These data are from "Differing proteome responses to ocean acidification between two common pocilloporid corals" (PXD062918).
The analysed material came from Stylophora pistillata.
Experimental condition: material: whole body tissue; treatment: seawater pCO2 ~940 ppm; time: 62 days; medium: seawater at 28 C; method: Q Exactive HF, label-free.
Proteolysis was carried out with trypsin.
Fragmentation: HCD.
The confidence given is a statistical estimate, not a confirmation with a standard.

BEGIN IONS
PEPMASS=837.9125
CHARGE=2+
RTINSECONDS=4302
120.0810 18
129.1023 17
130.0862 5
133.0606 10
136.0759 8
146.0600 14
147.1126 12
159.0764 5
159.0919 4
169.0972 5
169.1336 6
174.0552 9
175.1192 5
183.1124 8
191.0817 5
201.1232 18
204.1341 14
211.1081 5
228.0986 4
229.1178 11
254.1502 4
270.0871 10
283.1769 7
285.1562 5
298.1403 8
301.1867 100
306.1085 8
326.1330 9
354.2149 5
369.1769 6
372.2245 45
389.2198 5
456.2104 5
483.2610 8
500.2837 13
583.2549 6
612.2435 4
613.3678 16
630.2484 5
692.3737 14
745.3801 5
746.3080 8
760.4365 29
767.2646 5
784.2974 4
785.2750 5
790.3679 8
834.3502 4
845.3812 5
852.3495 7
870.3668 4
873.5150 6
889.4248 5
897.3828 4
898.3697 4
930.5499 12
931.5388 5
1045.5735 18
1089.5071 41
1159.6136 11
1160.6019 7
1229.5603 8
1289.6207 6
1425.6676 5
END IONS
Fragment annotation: y1+ (147.1126); y4+ (583.2549); y5+ (746.3080); y6+ (845.3812); y8+ (1089.5071); y10+ (1289.6207); y1-H2O+ (129.1023); y1-NH3+ (130.0862); b2-NH3+ (211.1081); b3-NH3+ (298.1403); b4-NH3+ (369.1769); b5-NH3+ (456.2104); immonium F (120.0810); immonium Y (136.0759)
Best candidate: NISASLPFVYC[Carbamidomethyl]FEK 0.90
Modified residues: carbamidomethylation on C11
Molecular formula: C78H115N17O22S
Mass error: -1.1 ppm
Explained intensity: 22%
Cleavages seen: 6 of 13
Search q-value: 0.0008
Protein match: Gamma-interferon-inducible lysosomal thiol reductase (IFI30, A0A2B4SSD0)
Order not shown by the fragments: N1-A4, S5-L6, P7-F8, C11-E13